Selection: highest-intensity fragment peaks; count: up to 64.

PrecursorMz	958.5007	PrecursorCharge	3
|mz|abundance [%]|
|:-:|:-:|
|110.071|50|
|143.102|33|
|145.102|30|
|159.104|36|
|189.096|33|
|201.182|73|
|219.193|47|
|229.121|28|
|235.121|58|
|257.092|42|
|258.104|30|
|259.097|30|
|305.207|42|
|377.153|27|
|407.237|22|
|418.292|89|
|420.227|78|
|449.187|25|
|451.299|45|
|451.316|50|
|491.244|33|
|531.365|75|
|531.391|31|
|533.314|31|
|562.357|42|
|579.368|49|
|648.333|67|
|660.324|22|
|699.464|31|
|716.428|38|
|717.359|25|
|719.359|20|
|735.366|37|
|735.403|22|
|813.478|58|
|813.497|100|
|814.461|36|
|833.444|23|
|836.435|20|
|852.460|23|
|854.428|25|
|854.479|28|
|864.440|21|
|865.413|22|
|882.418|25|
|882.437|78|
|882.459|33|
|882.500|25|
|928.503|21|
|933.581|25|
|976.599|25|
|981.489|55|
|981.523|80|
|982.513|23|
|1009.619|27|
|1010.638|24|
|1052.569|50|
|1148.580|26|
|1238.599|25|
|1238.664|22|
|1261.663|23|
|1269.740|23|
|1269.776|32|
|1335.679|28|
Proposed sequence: (itraq8)-DIDSFVAADFNLIGYDPHQK(itraq8)
Certainty: almost certain, 99%
Mass error: -1.9 ppm
Share of listed intensity explained: 39%
Cleavages seen: 15 of 19
Precursor neutral mass: 2872.480 Da
Ions assigned:
110.071,immonium H
258.104,int AAD
305.207,tag ion
407.237,y4^2+
420.227,b1
451.316,y1
533.314,b2
562.357,y2-NH3
579.368,y2
648.333,b3
716.428,y3
717.359,b4-H2O
735.366,b4
813.497,y4
864.440,b5-H2O
882.459,b5
928.503,y5
981.523,b6
1052.569,b7
1148.580,y7
1238.599,b9
1261.663,y8

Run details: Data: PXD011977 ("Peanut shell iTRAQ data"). The origin of the sample is Arachis hypogaea. The sample: run type: fraction series; material: shell; extract: high-pH reversed-phase peptide fraction; itraq channels: mixed treatment conditions. Enzyme used for proteolysis: trypsin. Instrument = TripleTOF 5600.